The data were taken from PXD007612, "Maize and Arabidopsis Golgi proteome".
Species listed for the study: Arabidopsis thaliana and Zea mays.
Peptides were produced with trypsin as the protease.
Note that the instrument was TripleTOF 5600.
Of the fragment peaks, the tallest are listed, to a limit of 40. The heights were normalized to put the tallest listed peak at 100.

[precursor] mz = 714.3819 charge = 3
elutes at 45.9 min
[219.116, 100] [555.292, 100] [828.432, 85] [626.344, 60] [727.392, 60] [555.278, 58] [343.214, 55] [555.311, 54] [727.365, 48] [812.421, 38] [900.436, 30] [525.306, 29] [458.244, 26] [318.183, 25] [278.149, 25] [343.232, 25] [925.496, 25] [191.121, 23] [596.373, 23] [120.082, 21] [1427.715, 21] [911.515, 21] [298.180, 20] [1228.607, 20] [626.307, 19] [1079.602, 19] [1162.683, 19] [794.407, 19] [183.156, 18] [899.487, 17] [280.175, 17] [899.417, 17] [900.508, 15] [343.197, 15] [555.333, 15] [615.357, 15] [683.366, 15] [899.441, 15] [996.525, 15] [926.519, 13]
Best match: AFVPLSVQASELATTAPDAPR
How sure: very strong
Mods: none
Theoretical neutral mass: 2140.1164 Da
Intensity explained: 52%
Backbone bonds with an ion: 12 of 20
Protein: Dolichyl-diphosphooligosaccharide--protein glycosyltransferase subunit 1 (LOC100282884, B6TCC9)
Position in protein: 105-125
Organism: Zea mays
Neutral mass: 2140.124 Da
Order not fixed by the main ion series: A1-F2, P4-S6, Q8-A9, S10-L12, A19-R21
Assignments:
- 120.082: immonium F
- 191.121: a2
- 219.116: b2
- 278.149: y5²⁺
- 298.180: int(PLS)
- 318.183: b3
- 343.214: y3
- 458.244: y4
- 525.306: int(PLSVQ)
- 555.292: y5
- 615.357: b6
- 626.307: y6
- 727.365: y7
- 828.432: y8
- 899.441: y9
- 1228.607: y12
- 1427.715: y14